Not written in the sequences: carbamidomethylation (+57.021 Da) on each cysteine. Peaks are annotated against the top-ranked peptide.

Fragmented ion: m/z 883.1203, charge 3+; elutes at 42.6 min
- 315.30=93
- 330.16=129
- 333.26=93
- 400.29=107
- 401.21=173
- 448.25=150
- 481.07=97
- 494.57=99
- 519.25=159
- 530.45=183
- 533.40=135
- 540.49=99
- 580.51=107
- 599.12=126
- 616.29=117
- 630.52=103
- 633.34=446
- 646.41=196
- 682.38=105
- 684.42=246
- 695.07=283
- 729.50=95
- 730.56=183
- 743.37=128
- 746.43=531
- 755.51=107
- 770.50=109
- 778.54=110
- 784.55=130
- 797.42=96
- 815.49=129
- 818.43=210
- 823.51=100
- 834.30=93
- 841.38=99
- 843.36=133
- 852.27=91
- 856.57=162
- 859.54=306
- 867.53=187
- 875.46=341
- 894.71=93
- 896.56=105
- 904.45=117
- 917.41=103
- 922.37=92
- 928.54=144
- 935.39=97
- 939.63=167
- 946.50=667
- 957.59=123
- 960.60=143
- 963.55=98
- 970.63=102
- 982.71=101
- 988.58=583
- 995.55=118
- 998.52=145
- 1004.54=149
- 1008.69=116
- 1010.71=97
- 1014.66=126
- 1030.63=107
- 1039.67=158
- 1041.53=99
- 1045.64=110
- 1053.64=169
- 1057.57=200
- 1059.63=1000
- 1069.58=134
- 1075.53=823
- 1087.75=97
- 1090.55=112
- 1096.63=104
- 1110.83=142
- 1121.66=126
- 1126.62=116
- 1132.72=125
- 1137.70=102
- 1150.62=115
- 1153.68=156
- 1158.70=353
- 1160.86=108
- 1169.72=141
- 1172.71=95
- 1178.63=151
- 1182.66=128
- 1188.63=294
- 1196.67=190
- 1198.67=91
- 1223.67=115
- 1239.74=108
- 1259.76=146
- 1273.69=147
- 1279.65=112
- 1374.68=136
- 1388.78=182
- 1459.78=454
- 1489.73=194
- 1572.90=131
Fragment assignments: 333.26 y_3, 448.25 y_4, 519.25 y_5, 633.34 y_6, 746.43 y_7, 859.54 y_8, 946.50 y_9, 1075.53 y_10, 1188.63 y_11, 1259.76 y_12, 630.52 y_12++, 1374.68 y_13, 1489.73 y_14, 533.40 b_5, 646.41 b_6, 818.43 b_8, 875.46 b_9, 988.58 b_10, 1059.63 b_11, 530.45 b_11++, 1158.70 b_12, 1273.69 b_13, 1388.78 b_14, 695.07 b_14++, 1459.78 b_15, 730.56 b_15++, 1572.90 b_16, 616.29 y_6-NH3, 928.54 y_9-H2O, 1057.57 y_10-H2O, 960.60 a_10
Possible peptides:
1. KGIAYLGDGLAVDDALESLLNADEGK [0.99]
Modified residues: none
Elemental formula: C115H187N29O42
Mass error: +0.1 ppm
Explained intensity: 52%
Bonds covered: 18 of 25
Measured neutral mass: 2646.339 Da
Order not shown by the fragments: K1-Y5, G7-D8, E24-K26

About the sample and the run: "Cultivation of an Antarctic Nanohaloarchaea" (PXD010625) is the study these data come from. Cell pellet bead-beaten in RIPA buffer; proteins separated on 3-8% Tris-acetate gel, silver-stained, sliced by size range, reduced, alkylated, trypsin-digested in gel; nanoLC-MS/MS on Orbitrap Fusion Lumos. Conditions of this sample: run type: fraction series; organism: Candidatus Nanohaloarchaeum antarcticus with Halorubrum lacusprofundi (enrichment co-culture); material: cells (whole cell protein extract); extract: SDS-PAGE gel slice, in-gel trypsin digest; fraction: gel slice below 52 kDa. Proteolysis: trypsin. The instrument was Orbitrap Fusion Lumos. Fragment masses are of low resolution, good to about 0.5 m/z.